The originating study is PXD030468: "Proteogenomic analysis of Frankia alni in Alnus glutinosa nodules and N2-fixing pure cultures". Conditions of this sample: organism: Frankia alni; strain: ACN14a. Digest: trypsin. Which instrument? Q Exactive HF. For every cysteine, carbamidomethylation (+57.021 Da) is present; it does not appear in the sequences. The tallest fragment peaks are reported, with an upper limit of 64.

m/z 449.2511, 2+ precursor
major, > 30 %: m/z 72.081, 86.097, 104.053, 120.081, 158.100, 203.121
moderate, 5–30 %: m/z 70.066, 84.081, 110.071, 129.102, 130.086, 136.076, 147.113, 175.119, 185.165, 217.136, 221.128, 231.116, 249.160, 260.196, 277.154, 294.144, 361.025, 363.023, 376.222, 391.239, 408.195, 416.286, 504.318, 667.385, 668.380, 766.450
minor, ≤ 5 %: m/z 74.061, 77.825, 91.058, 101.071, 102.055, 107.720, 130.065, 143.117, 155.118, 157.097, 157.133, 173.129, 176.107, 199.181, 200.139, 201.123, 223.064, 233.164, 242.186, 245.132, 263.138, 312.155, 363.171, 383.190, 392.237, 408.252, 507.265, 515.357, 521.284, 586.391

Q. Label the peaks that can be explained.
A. 147.113 = y_1 +K; 260.196 = y_2 +I; 391.239 = y_3 +M; 504.318 = y_4 +L; 667.385 = y_5 +Y; 766.450 = y_6 +V; 231.116 = b_2 +MV; 507.265 = b_4 +YL; 129.102 = y_1-H2O; 130.086 = y_1-NH3; 242.186 = y_2-H2O; 203.121 = a_2; 217.136 = internal LM-CO; 245.132 = internal LM; 249.160 = internal YL-CO; 263.138 = internal VY; 277.154 = internal YL; 376.222 = internal VYL; 408.195 = internal YLM; 72.081 = immonium V; 84.081 = immonium K-NH3; 86.097 = immonium L/I; 104.053 = immonium M; 136.076 = immonium Y

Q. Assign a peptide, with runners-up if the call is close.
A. MVYLMIK
How sure: secure
Next best: nothing close

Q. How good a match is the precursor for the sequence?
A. The calculated value is m/z 449.2505, and the resulting error is +1.4 ppm.

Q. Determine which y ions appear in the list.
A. y1, y2, y3, y4, y5 and y6.

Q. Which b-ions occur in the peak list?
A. b2 and b4.